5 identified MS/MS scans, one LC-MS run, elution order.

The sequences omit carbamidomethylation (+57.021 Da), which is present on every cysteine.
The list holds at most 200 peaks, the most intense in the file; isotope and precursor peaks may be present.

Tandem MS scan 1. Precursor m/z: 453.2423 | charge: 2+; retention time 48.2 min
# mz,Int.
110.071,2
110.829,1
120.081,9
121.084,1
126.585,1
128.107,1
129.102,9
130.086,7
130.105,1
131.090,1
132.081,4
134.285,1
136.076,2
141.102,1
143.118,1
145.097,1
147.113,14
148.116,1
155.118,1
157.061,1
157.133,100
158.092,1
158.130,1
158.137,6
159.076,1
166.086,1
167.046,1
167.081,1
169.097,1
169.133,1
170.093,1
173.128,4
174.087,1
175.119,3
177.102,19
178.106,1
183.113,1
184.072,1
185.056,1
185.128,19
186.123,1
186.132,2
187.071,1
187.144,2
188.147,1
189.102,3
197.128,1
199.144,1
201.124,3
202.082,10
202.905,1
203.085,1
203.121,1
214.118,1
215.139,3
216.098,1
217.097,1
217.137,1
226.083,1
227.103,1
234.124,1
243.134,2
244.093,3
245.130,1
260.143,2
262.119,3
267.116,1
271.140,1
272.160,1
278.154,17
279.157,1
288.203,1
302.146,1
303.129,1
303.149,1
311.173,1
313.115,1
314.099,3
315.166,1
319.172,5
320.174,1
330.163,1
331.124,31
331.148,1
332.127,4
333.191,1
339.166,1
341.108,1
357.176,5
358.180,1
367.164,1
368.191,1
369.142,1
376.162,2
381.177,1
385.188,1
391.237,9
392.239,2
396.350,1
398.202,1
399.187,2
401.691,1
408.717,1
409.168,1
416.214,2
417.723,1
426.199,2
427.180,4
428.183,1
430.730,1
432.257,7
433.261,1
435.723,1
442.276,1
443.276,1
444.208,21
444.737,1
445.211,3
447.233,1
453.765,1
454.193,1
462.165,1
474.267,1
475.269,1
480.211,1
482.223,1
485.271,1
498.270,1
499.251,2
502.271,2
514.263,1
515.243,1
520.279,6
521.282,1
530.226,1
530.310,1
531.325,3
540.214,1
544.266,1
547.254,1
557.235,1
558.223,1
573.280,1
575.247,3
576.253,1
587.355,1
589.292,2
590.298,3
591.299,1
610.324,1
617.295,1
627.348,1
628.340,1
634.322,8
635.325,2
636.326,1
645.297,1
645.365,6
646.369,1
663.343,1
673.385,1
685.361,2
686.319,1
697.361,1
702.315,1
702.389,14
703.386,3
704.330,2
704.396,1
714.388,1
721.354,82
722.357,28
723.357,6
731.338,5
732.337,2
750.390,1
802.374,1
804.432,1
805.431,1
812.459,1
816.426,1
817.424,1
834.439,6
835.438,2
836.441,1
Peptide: ALSNELMK
Conf.: 99%
Marked peaks: y1-H2O (129.10), y1-NH3 (130.09), y1-H2O 13C (130.11), y1-NH3 13C (131.09), y1 (147.11), y1 13C (148.12), a2 (157.13), a2 13C (158.14), LS-CO internal (173.13), SN-CO internal (174.09), LS-H2O internal (183.11), SN-H2O internal (184.07), b2 (185.13), b2 13C (186.13), LS internal (201.12), SN internal (202.08), SN internal 13C (203.09), EL-CO internal (215.14), NE-CO internal (216.10), LM-CO internal (217.14), NE-H2O internal (226.08), EL internal (243.13), NE internal (244.09), LM internal (245.13), y2-H2O (260.14), b3 (272.16), y2 (278.15), y2 13C (279.16), SNE-H2O internal (313.12), LSN internal (315.17), SNE internal (331.12), SNE internal 13C (332.13), NEL-H2O internal (339.17), NEL internal (357.18), NEL internal 13C (358.18), b4-H2O (368.19), y3 (391.24), y3 13C (392.24), y7-H2O^2 (408.72), y7^2 (417.72), LSNE internal (444.21), LSNE internal 13C (445.21), y4-H2O (502.27), b5 (515.24), y4 (520.28), y4 13C (521.28), b6-H2O (610.32), y5-NH3 (617.30), y5 (634.32), y5 13C (635.33), y5 13C2 (636.33), y6-NH3 (704.33), y6 (721.35), y6 13C (722.36), y6 13C2 (723.36), y7-H2O (816.43), y7-H2O 13C (817.42), y7 (834.44), y7 13C (835.44), y7 13C2 (836.44)

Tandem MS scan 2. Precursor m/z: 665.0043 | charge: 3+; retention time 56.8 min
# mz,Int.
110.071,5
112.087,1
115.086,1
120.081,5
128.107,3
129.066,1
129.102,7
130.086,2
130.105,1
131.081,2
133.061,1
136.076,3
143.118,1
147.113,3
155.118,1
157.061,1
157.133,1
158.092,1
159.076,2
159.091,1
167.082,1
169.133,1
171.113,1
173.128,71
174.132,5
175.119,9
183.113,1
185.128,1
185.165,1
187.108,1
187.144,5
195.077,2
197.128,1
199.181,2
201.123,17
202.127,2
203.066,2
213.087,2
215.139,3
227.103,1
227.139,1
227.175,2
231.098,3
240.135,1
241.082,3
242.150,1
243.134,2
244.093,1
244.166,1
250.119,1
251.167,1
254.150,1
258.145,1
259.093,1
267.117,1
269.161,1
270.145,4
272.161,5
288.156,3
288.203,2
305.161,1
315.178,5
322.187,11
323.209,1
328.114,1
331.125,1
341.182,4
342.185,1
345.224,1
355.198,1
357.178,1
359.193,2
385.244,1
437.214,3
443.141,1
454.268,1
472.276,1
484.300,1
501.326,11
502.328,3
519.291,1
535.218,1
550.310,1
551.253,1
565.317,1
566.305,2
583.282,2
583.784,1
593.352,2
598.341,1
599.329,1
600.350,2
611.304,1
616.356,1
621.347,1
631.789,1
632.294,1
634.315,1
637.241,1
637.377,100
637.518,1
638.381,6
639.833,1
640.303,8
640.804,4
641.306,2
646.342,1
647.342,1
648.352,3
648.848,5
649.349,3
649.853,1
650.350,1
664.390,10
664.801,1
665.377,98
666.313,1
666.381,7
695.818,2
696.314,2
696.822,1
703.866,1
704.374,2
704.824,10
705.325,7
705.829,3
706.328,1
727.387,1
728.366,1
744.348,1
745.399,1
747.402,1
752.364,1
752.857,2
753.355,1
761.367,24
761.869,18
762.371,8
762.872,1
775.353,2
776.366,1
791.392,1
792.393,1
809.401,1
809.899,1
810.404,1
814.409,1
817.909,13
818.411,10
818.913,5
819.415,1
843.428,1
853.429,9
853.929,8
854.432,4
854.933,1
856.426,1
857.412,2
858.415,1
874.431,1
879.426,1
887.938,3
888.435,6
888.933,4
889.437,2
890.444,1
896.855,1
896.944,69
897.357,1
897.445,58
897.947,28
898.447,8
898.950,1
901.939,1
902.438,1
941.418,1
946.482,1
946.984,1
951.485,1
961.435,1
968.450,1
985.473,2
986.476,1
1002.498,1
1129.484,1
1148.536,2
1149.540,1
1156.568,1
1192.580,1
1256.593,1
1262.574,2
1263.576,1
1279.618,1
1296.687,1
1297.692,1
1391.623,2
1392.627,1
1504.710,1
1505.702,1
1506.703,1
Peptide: TVSAILENYQEEDGRIR
Conf.: 99%
Marked peaks: imm(R-NH3) (112.09), SA-CO internal (131.08), imm(Y) (136.08), AI-CO internal (157.13), y1-NH3 (158.09), SA internal (159.08), a2 (173.13), a2 13C (174.13), y1 (175.12), b2-H2O (183.11), AI internal (185.13), VS internal (187.11), IL-CO internal (199.18), b2 (201.12), b2 13C (202.13), LE-CO internal (215.14), IL internal (227.18), EE-CO internal (231.10), VSA-H2O internal (240.14), EE-H2O internal (241.08), LE internal (243.13), EN internal (244.09), y4^2 (251.17), SAI-H2O internal (254.15), VSA internal (258.15), EE internal (259.09), b3-H2O (270.15), SAI internal (272.16), b3 (288.16), y2 (288.20), b4-H2O (341.18), b4-H2O 13C (342.19), LEN internal (357.18), b4 (359.19), SAIL internal (385.24), b5-H2O (454.27), b5 (472.28), y4-NH3 (484.30), y4 (501.33), y4 13C (502.33), ENYQ internal (535.22), y9^2 (583.28), y9^2 13C (583.78), y5-H2O (598.34), y5-NH3 (599.33), y5 (616.36), y10-NH3^2 (631.79), y10-NH3^2 13C (632.29), y10^2 (640.30), y10^2 13C (640.80), y10^2 13C2 (641.31), y11-H2O^2 (695.82), y11-H2O^2 13C (696.31), y11-H2O^2 13C2 (696.82), y11^2 (704.82), y11^2 13C (705.33), y11^2 13C2 (705.83), y11^2 13C3 (706.33), y6-H2O (727.39), y6-NH3 (728.37), y6 (745.40), y12-H2O^2 (752.36), y12-NH3^2 (752.86), y12-NH3^2 13C (753.36), y12^2 (761.37), y12^2 13C (761.87), y12^2 13C2 (762.37), y12^2 13C3 (762.87), y13-NH3^2 (809.40), y13-NH3^2 13C (809.90), y13-NH3^2 13C2 (810.40), y13^2 (817.91), y13^2 13C (818.41), y13^2 13C2 (818.91), y13^2 13C3 (819.42), y14^2 (853.43), y14^2 13C (853.93), y14^2 13C2 (854.43), y14^2 13C3 (854.93), y7-H2O (856.43), y7-NH3 (857.41), y7-NH3 13C (858.42), y7 (874.43), y15-H2O^2 (887.94), y15-NH3^2 (888.44), y15-NH3^2 13C (888.93), y15-NH3^2 13C2 (889.44), y15^2 (896.94), y15^2 13C (897.45), y15^2 13C2 (897.95), y15^2 13C3 (898.45), y16^2 (946.48), y16^2 13C (946.98), y8-NH3 (985.47), y8-NH3 13C (986.48), y8 (1002.50), y9-NH3 (1148.54), y9-NH3 13C (1149.54), y10-NH3 (1262.57), y10-NH3 13C (1263.58), y11-NH3 (1391.62), y11-NH3 13C (1392.63), y12-NH3 (1504.71), y12-NH3 13C (1505.70), y12-NH3 13C2 (1506.70)

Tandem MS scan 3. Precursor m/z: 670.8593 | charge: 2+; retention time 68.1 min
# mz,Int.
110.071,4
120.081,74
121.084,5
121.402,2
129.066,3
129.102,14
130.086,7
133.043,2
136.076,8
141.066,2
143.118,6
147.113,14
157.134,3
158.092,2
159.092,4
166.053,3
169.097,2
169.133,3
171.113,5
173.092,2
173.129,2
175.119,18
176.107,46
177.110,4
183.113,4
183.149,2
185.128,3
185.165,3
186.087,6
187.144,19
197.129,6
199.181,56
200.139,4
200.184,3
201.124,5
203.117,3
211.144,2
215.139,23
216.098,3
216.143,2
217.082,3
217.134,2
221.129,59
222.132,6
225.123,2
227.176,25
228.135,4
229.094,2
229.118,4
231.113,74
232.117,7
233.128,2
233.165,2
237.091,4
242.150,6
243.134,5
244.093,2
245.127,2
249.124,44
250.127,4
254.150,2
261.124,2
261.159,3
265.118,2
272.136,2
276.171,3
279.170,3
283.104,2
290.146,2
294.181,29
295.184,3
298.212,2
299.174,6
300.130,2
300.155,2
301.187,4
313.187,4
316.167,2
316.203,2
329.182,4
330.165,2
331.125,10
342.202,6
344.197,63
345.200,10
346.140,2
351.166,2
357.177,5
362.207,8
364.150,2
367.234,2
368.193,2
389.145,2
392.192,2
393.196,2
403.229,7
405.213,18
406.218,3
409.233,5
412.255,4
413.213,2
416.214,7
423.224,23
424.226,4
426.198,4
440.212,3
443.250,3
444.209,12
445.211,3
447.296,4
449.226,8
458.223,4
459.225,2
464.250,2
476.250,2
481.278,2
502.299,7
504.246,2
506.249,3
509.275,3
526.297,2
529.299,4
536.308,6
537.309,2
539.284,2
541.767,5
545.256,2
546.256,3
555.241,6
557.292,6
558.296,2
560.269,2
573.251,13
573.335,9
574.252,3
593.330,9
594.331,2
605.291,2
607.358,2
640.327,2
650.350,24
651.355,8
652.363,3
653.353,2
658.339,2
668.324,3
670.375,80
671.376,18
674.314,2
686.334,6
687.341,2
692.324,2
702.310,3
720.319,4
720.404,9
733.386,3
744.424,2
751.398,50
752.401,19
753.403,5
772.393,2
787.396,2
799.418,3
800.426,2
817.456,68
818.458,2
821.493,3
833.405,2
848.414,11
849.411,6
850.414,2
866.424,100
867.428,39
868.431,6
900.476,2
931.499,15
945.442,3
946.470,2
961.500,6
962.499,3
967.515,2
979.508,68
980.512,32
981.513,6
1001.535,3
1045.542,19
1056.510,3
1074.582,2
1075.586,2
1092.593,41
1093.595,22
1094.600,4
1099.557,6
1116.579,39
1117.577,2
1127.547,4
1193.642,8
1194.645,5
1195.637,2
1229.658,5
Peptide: FTLIDTGGIEFK
Conf.: 99%
Marked peaks: imm(F) (120.08), imm(F) 13C (121.08), y1-H2O (129.10), y1-NH3 (130.09), GI-CO internal (143.12), y1 (147.11), GI internal (171.11), TL-CO internal (187.14), TL-H2O internal (197.13), LI-CO internal (199.18), LI-CO internal 13C (200.18), ID-CO internal (201.12), TL internal (215.14), TGG internal (216.10), TL internal 13C (216.14), DT internal (217.08), a2 (221.13), a2 13C (222.13), IE-H2O internal (225.12), LI internal (227.18), GGI internal (228.14), ID internal (229.12), b2-H2O (231.11), b2-H2O 13C (232.12), IE internal (243.13), b2 (249.12), b2 13C (250.13), y2-H2O (276.17), y2 (294.18), y2 13C (295.18), GIE internal (300.16), TGGI internal (329.18), IDT internal (330.17), DTGG internal (331.13), LID internal (342.20), b3-H2O (344.20), b3-H2O 13C (345.20), GGIE internal (357.18), b3 (362.21), y3-H2O (405.21), y3-H2O 13C (406.22), y3 (423.22), y3 13C (424.23), TLID internal (443.25), y4 (536.31), y4 13C (537.31), y5 (593.33), y5 13C (594.33), y6 (650.35), y6 13C (651.36), y6 13C2 (652.36), y7-H2O (733.39), y7 (751.40), y7 13C (752.40), y7 13C2 (753.40), b8-H2O (787.40), y8-H2O (848.41), y8-H2O 13C (849.41), y8-H2O 13C2 (850.41), y8 (866.42), y8 13C (867.43), y8 13C2 (868.43), b9-H2O (900.48), y9-H2O (961.50), y9-H2O 13C (962.50), y9 (979.51), y9 13C (980.51), y9 13C2 (981.51), y10-H2O (1074.58), y10-H2O 13C (1075.59), y10 (1092.59), y10 13C (1093.60), y10 13C2 (1094.60), y11 (1193.64), y11 13C (1194.65)

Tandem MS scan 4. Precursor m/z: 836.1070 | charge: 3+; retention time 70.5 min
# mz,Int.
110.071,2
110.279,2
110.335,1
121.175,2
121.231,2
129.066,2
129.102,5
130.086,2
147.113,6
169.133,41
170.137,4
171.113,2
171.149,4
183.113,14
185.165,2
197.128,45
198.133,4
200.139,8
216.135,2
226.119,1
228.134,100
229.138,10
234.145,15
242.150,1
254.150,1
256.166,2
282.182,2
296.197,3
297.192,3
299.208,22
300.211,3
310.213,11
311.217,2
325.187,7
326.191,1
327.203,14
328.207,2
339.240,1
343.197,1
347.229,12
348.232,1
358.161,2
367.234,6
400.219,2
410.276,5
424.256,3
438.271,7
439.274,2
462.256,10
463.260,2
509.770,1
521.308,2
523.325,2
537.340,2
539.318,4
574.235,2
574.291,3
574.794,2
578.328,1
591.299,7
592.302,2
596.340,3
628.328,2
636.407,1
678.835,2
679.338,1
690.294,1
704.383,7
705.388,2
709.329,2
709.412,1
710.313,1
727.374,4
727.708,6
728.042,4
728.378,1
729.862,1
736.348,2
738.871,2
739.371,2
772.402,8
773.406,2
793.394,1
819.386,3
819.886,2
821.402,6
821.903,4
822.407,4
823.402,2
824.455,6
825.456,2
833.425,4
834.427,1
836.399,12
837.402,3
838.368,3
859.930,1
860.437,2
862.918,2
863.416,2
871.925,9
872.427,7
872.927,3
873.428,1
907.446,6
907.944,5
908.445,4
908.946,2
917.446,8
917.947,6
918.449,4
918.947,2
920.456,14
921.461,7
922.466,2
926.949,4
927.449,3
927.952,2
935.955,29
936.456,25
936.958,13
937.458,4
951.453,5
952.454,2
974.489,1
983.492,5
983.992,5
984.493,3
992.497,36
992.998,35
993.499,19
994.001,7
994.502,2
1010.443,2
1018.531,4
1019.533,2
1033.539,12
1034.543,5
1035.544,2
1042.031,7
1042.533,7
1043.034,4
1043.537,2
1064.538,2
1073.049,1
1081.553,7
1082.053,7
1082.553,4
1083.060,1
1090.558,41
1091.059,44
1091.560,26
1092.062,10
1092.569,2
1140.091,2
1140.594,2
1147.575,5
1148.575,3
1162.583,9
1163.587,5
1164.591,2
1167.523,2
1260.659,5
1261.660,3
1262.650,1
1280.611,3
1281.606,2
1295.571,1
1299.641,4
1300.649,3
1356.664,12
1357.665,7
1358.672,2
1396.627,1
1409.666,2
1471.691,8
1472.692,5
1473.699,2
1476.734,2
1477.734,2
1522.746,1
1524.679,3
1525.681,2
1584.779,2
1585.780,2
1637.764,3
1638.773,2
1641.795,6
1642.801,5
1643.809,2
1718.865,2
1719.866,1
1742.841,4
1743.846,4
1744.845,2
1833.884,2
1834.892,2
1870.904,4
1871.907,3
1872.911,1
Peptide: AGVVPVIGATGLDGHEISELEDLSK
Conf.: 99%
Marked peaks: imm(H) (110.07), b2 (129.07), y1-H2O (129.10), y1-NH3 (130.09), y1 (147.11), VP-CO internal (169.13), VP-CO internal 13C (170.14), IG internal (171.11), VP internal (197.13), VP internal 13C (198.13), a3 (200.14), y2-H2O (216.14), b3 (228.13), b3 13C (229.14), y2 (234.15), IGA internal (242.15), GVV internal (256.17), VVP internal (296.20), a4 (299.21), a4 13C (300.21), PVI internal (310.21), PVI internal 13C (311.22), b4 (327.20), b4 13C (328.21), IGAT internal (343.20), y3 (347.23), y3 13C (348.23), LED internal (358.16), PVIG internal (367.23), b5 (424.26), PVIGA internal (438.27), PVIGA internal 13C (439.27), y4 (462.26), y4 13C (463.26), b6 (523.33), PVIGAT internal (539.32), y5 (591.30), y5 13C (592.30), b7 (636.41), y12^2 (678.84), y12^2 13C (679.34), y6 (704.38), y6 13C (705.39), y13^2 (736.35), y15^2 (821.40), y15^2 13C (821.90), y15^2 13C2 (822.41), y7 (833.43), y7 13C (834.43), y16-H2O^2 (862.92), y16-H2O^2 13C (863.42), y16^2 (871.93), y16^2 13C (872.43), y16^2 13C2 (872.93), y16^2 13C3 (873.43), y17^2 (907.45), y17^2 13C (907.94), y17^2 13C2 (908.45), y17^2 13C3 (908.95), y8 (920.46), y8 13C (921.46), y8 13C2 (922.47), y18-H2O^2 (926.95), y18-H2O^2 13C (927.45), y18-H2O^2 13C2 (927.95), y18^2 (935.96), y18^2 13C (936.46), y18^2 13C2 (936.96), y18^2 13C3 (937.46), y19-H2O^2 (983.49), y19-H2O^2 13C (983.99), y19-H2O^2 13C2 (984.49), y19^2 (992.50), y19^2 13C (993.00), y19^2 13C2 (993.50), y19^2 13C3 (994.00), y9 (1033.54), y9 13C (1034.54), y9 13C2 (1035.54), y20^2 (1042.03), y20^2 13C (1042.53), y20^2 13C2 (1043.03), y20^2 13C3 (1043.54), y21-H2O^2 (1081.55), y21-H2O^2 13C (1082.05), y21-H2O^2 13C2 (1082.55), y21-H2O^2 13C3 (1083.06), y21^2 (1090.56), y21^2 13C (1091.06), y21^2 13C2 (1091.56), y21^2 13C3 (1092.06), y22^2 (1140.09), y22^2 13C (1140.59), y10 (1162.58), y10 13C (1163.59), y10 13C2 (1164.59), y11 (1299.64), y11 13C (1300.65), y12 (1356.66), y12 13C (1357.67), y12 13C2 (1358.67), y13 (1471.69), y13 13C (1472.69), y13 13C2 (1473.70), y14 (1584.78), y14 13C (1585.78), y15 (1641.80), y15 13C (1642.80), y15 13C2 (1643.81), y16 (1742.84), y16 13C (1743.85), y16 13C2 (1744.85), y18 (1870.90), y18 13C (1871.91), y18 13C2 (1872.91)

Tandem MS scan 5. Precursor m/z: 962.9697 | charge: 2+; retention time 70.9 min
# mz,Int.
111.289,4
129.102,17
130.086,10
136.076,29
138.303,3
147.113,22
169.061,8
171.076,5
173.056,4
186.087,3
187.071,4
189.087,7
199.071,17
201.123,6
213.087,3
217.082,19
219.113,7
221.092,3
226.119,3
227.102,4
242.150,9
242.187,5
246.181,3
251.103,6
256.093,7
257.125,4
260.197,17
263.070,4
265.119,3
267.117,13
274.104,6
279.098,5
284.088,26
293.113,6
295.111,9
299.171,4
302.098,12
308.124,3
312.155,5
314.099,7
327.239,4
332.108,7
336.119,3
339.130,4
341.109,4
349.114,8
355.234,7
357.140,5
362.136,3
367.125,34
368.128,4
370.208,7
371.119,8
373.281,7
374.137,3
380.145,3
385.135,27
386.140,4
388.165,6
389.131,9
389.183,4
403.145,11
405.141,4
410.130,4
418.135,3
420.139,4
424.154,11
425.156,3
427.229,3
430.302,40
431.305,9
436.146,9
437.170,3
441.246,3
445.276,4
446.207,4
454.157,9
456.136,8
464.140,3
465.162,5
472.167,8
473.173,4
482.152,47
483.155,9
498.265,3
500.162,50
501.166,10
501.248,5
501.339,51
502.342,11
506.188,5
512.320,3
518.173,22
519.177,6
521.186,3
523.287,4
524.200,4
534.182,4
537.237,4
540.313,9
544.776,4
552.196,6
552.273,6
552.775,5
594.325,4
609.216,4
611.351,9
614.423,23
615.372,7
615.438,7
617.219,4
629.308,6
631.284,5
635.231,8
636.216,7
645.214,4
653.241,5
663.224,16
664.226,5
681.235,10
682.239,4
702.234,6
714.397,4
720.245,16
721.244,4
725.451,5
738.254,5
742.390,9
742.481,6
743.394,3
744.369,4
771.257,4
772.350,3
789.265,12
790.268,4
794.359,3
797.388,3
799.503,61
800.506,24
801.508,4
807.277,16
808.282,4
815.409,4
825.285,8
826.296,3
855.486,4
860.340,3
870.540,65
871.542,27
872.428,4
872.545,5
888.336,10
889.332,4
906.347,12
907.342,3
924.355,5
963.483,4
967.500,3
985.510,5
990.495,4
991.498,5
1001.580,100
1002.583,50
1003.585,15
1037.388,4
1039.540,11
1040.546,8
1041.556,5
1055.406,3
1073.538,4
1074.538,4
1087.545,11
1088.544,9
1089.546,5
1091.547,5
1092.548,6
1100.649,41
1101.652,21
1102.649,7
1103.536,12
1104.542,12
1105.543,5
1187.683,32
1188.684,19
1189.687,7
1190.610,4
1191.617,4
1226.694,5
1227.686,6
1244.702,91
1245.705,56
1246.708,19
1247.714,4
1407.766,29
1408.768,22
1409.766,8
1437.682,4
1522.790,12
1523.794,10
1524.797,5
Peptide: EGDTDYGSVMAGQIAGLIK
Conf.: 99%
Marked peaks: y1-H2O (129.10), y1-NH3 (130.09), imm(Y) (136.08), y1 (147.11), b2-H2O (169.06), GD internal (173.06), GQ internal (186.09), b2 (187.07), DT-CO internal (189.09), DT-H2O internal (199.07), DT internal (217.08), YG internal (221.09), QI internal (242.15), y2-H2O (242.19), DY-CO internal (251.10), AGQ internal (257.13), y2 (260.20), a3 (274.10), DY internal (279.10), b3-H2O (284.09), GQI internal (299.17), b3 (302.10), YGS internal (308.12), DTD-H2O internal (314.10), DTD internal (332.11), DYG internal (336.12), IAGL internal (355.23), TDY-H2O internal (362.14), AGQI internal (370.21), y3 (373.28), TDY internal (380.15), b4-H2O (385.14), b4-H2O 13C (386.14), MAGQ internal (388.17), GDTD internal (389.13), SVMA internal (389.18), b4 (403.15), y4 (430.30), y4 13C (431.31), b5-H2O (500.16), b5-H2O 13C (501.17), y5 (501.34), y5 13C (502.34), b5 (518.17), b5 13C (519.18), y6 (614.42), a6 (653.24), b6-H2O (663.22), b6-H2O 13C (664.23), b6 (681.24), b6 13C (682.24), b7-H2O (720.25), b7-H2O 13C (721.24), y7-NH3 (725.45), b7 (738.25), y7 (742.48), y8 (799.50), y8 13C (800.51), y8 13C2 (801.51), b8-H2O (807.28), b8-H2O 13C (808.28), b8 (825.29), y9 (870.54), y9 13C (871.54), y9 13C2 (872.55), b9-H2O (906.35), b9 (924.36), y10 (1001.58), y10 13C (1002.58), y10 13C2 (1003.59), b10-H2O (1037.39), b10 (1055.41), y11 (1100.65), y11 13C (1101.65), y11 13C2 (1102.65), y12 (1187.68), y12 13C (1188.68), y12 13C2 (1189.69), y13-H2O (1226.69), y13-NH3 (1227.69), y13 (1244.70), y13 13C (1245.71), y13 13C2 (1246.71), y13 13C3 (1247.71), y14 (1407.77), y14 13C (1408.77), y14 13C2 (1409.77), y15 (1522.79), y15 13C (1523.79), y15 13C2 (1524.80)
Likely also present: YMELKPDITVMDITM[+15.9949]PEMDGLQAVK, charge 3, m/z 962.13; its peaks: y2 (246.18), b2 (295.11), b3 (424.15), y4 (445.28), b4 (537.24), b8 (990.50), y10 (1087.55), b9 (1091.55), b10 (1190.61)

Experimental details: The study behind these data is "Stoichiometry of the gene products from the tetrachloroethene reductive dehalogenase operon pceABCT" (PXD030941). Sample organism: Dehalobacter restrictus. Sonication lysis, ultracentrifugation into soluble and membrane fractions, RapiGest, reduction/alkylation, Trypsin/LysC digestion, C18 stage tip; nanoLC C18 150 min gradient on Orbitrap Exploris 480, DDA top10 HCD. Digestion of the proteins employed trypsin. Instrument: Orbitrap Exploris 480 (fragmentation by HCD).